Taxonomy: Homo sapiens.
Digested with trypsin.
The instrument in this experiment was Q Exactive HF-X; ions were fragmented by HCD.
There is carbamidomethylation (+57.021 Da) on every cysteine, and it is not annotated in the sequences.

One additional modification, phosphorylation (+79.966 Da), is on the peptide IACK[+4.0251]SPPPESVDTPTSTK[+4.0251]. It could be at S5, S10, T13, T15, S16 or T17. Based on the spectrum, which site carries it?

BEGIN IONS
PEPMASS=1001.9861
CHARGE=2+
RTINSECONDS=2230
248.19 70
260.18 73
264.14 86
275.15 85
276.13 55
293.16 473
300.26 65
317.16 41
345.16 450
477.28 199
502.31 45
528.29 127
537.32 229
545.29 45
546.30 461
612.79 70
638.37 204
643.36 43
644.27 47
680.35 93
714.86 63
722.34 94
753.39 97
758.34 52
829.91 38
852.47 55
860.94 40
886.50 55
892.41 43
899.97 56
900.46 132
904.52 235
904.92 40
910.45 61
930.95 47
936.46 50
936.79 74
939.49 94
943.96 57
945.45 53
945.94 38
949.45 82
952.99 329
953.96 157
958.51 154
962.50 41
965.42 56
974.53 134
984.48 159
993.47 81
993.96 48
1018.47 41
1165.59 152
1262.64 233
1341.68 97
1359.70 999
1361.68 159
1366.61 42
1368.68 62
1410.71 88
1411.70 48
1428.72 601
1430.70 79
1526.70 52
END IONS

S5 carries the modification: IACK[+4.0251]S[+79.9663]PPPESVDTPTSTK[+4.0251]. y11 at 1165.59, y12 at 1262.64 and y13 at 1359.70 will fit S5 but will not fit S10. Modification at S5 explains y6 at 638.37, y12 at 1262.64 and y13 at 1359.70; modification at T13 does not. Looking at y5 at 537.32, y12 at 1262.64 and y13 at 1359.70, the match is with S5, not with T15.

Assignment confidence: 99%
Fragment assignments:
293.16  internal CK[+4.0251]
317.16  a3
345.16  b3
477.28  b4
537.32  y5
546.30  b5-98
638.37  y6
643.36  b6-98
644.27  b5
680.35  y13^2
714.86  y14-98^2
753.39  y7
829.91  y15^2
852.47  y8
860.94  y16-98^2
939.49  y9
945.45  y17^2
952.99  parent-98^2
993.47  parent-17^2
1165.59  y11
1262.64  y12
1341.68  y13-18
1359.70  y13
1368.68  b13-98
1428.72  y14-98
1526.70  y14